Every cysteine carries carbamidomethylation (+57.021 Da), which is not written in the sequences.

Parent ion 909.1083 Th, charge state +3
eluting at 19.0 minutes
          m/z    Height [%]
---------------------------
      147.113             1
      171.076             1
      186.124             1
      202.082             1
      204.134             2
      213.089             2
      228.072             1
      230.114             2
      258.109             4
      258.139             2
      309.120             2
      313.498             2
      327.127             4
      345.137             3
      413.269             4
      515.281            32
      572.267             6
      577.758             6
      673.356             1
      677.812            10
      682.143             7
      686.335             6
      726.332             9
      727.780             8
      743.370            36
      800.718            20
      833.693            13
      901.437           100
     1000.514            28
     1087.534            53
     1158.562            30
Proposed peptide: (fo)-AASSQVHSDKDLSNVASVSAGGNPDVGK [90%]
Modified residues: formylation on the N-terminus | Monoisotopic mass: 2724.2951 Da | Matched intensity: 84% | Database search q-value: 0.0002
Peaks accounted for: 147.113 -> y1, 204.134 -> y2, 515.281 -> y5, 686.335 -> y7, 743.370 -> y8, 901.437 -> y10, 1000.514 -> y11, 1087.534 -> y12, 1158.562 -> y13, 171.076 -> b2, 258.109 -> b3, 345.137 -> b4, 572.267 -> b6, 577.758 -> b11^2, 677.812 -> b13^2, 186.124 -> y2-H2O, 726.332 -> y8-NH3, 327.127 -> b4-H2O, 230.114 -> a3, 202.082 -> SN internal

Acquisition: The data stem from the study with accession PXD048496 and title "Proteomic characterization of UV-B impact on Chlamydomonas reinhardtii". Organism: Chlamydomonas reinhardtii. Conditions of this sample: material: cells, membrane-enriched pellet; treatment: control (UV-B blocked); time: 16 h; medium: High Salt Medium. Proteolysis was carried out with trypsin. Acquisition was done on Q Exactive HF.